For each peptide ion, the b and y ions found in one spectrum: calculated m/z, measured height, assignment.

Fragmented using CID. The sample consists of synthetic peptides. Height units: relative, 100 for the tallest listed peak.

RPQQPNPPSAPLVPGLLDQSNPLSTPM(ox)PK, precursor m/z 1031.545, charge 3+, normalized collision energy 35
488.254;14% "y4"
510.278;4% "b4"
537.278;4% "b10(2+)"
585.804;2% "b11(2+)"
589.301;14% "y5"
608.306;6% "y11(2+)"
642.346;13% "b12(2+)"
676.333;10% "y6"
691.881;36% "b13(2+)"
721.374;13% "b6"
722.361;5% "y13(2+)"
740.407;3% "b14(2+)"
789.417;2% "y7"
807.414;2% "y15(2+)"
818.427;2% "b7"
825.460;24% "b16(2+)"
855.940;100% "y16(2+)"
882.002;24% "b17(2+)"
886.470;26% "y8"
905.474;9% "y17(2+)"
939.515;10% "b18(2+)"
1000.513;17% "y9"
1002.512;7% "b9"
1003.545;22% "b19(2+)"
1010.543;24% "y19(2+)"
1046.061;2% "y20(2+)"
1047.061;10% "b20(2+)"
1073.549;19% "b10"
1087.545;14% "y10"
1089.577;3% "y21(2+)"
1104.082;36% "b21(2+)"
1152.608;3% "b22(2+)"
1186.630;14% "y23(2+)"
1209.150;33% "b23(2+)"
1215.604;8% "y11"
1243.652;49% "y24(2+)"
1252.666;33% "b24(2+)"
1283.686;7% "b12"
1292.178;3% "y25(2+)"
1303.190;36% "b25(2+)"
1330.631;18% "y12"
1356.207;1% "y26(2+)"
1382.754;64% "b13"
1420.237;1% "y27(2+)"
1425.234;17% "b27(2+)"
1443.715;9% "y13"
1536.828;1% "b15"
1710.873;35% "y16"

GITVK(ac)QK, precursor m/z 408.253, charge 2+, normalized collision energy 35
147.113;3% "y1"
171.113;26% "b2"
272.160;13% "b3"
272.676;1% "y4(2+)"
275.171;5% "y2"
323.200;44% "y5(2+)"
335.200;1% "b6(2+)"
371.229;9% "b4"
379.742;6% "y6(2+)"
445.277;22% "y3"
541.334;6% "b5"
544.345;19% "y4"
645.393;100% "y5"
669.393;6% "b6"

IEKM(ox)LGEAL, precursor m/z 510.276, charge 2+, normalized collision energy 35
203.139;27% "y2"
243.134;35% "b2"
332.182;2% "y3"
371.229;10% "b3"
389.203;15% "y4"
409.210;10% "b7(2+)"
444.728;99% "b8(2+)"
453.734;4% "y8(2+)"
502.287;12% "y5"
518.264;5% "b4"
631.348;33% "b5"
649.323;5% "y6"
688.370;7% "b6"
777.417;100% "y7"
817.412;44% "b7"
888.450;20% "b8"
906.460;18% "y8"

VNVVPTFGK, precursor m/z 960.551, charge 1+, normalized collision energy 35
313.187;3% "b3"
351.203;7% "y3"
412.255;2% "b4"
452.250;3% "y4"
549.303;100% "y5"
648.372;9% "y6"
747.440;5% "y7"
757.424;6% "b7"
814.446;2% "b8"
861.483;1% "y8"

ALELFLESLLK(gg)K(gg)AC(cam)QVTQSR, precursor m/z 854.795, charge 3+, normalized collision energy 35
262.151;3% "y2"
314.171;11% "b3"
390.210;10% "y3"
427.255;9% "b4"
439.711;4% "y7(2+)"
475.230;2% "y8(2+)"
491.257;22% "y4"
574.324;12% "b5"
590.326;15% "y5"
596.299;35% "y9(2+)"
686.398;3% "b11(2+)"
687.408;14% "b6"
717.368;66% "y10(2+)"
718.384;20% "y6"
773.910;36% "y11(2+)"
807.467;7% "b12(2+)"
816.450;26% "b7"
830.452;24% "y12(2+)"
842.985;17% "b13(2+)"
873.968;42% "y13(2+)"
878.415;30% "y7"
903.482;4% "b8"
923.001;3% "b14(2+)"
938.489;47% "y14(2+)"
949.452;23% "y8"
987.030;10% "b15(2+)"
995.031;41% "y15(2+)"
1016.566;9% "b9"
1036.564;8% "b16(2+)"
1068.565;100% "y16(2+)"
1087.088;6% "b17(2+)"
1125.107;45% "y17(2+)"
1129.650;21% "b10"
1151.117;6% "b18(2+)"
1189.628;35% "y18(2+)"
1191.590;2% "y9"
1194.633;2% "b19(2+)"
1246.171;1% "y19(2+)"
1371.788;8% "b11"
1684.963;1% "b13"